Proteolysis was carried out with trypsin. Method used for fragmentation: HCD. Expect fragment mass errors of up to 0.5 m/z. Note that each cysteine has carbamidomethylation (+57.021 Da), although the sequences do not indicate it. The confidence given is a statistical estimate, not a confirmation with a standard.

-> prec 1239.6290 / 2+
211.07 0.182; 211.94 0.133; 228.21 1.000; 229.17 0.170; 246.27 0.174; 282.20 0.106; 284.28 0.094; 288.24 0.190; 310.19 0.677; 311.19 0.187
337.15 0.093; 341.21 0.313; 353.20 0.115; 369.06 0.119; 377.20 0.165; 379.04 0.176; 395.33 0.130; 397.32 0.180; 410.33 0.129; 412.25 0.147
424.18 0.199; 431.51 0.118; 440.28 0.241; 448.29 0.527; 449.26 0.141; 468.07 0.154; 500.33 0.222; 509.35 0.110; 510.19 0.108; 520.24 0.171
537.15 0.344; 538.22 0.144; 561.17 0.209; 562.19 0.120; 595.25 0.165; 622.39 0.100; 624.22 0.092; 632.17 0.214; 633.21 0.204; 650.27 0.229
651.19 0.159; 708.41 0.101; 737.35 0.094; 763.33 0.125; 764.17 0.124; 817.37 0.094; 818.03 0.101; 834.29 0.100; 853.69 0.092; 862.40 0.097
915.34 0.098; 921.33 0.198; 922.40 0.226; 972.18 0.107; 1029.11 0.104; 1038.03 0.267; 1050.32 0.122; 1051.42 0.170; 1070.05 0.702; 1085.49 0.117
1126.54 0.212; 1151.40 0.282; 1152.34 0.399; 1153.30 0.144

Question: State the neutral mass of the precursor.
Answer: Evaluating 2 × (m/z − 1.00728) gives 2477.243 Da.

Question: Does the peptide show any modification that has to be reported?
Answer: Yes. Modification list: oxidation on M10.

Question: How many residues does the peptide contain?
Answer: The peptide has 24 residues.

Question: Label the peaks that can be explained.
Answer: y3 (377.20), y4 (448.29), y5 (561.17), y6 (632.17), y7 (763.33), y8 (834.29), y9 (921.33), y10 (1050.32), y11 (1151.40), b3 (341.21), b5 (537.15), b6 (650.27), b7 (737.35), y8-NH3 (817.37), b2-NH3 (211.07), b5-NH3 (520.24), a6 (622.39), b2 or y2-H2O (228.21), y4 isotope (449.26), b5 isotope (538.22)

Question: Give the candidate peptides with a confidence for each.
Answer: LNIPVISAGM(ox)DTVTESAMAIAMAR (confidence 99%)

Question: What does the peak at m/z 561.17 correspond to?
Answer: m/z: 561.17 | Ion: y5 | Description: the last 5 residues (IAMAR), charge 1+

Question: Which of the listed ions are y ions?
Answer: y3, y4, y5, y6, y7, y8, y9, y10 and y11.

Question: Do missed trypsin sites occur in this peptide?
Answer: No missed sites.